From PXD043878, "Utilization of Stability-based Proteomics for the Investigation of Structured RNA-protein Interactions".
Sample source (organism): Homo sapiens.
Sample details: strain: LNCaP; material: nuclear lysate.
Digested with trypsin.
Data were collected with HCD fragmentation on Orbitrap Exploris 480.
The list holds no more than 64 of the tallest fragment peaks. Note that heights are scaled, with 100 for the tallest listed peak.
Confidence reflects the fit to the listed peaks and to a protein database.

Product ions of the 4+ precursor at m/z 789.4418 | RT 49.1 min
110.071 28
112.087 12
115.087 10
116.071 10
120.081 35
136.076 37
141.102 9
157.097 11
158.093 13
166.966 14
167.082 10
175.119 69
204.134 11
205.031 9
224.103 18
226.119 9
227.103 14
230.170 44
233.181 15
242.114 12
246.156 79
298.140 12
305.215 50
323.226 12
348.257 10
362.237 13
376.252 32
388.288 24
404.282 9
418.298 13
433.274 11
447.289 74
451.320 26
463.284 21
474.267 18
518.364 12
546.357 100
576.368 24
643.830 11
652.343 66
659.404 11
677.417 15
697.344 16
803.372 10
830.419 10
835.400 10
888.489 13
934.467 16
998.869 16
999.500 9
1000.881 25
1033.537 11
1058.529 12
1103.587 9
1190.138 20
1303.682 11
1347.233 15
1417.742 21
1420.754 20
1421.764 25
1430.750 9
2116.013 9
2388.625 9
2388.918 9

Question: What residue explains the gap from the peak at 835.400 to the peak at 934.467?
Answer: The separation is 99.067, consistent with valine (V) at residue mass 99.068.

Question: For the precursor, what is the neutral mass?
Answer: In daltons, 3153.738, from (m/z − 1.00728) × 4.

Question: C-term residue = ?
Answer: Arginine, i.e. R.

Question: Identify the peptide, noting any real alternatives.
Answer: [TMTpro]-GTITVSAQELK[TMTpro]DNRVVTMEVEAR (0.99)

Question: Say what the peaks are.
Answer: 175.119 = y1; 246.156 = y2; 474.267 = y4; 835.400 = y7; 934.467 = y8; 1033.537 = y9; 1303.682 = y11; 652.343 = y11++; 1190.138 = y18++; 362.237 = b1; 463.284 = b2; 576.368 = b3; 677.417 = b4; 158.093 = y1-NH3; 643.830 = y11-NH3++; 659.404 = b4-H2O; 112.087 = immonium R-NH3; 305.215 = intact tag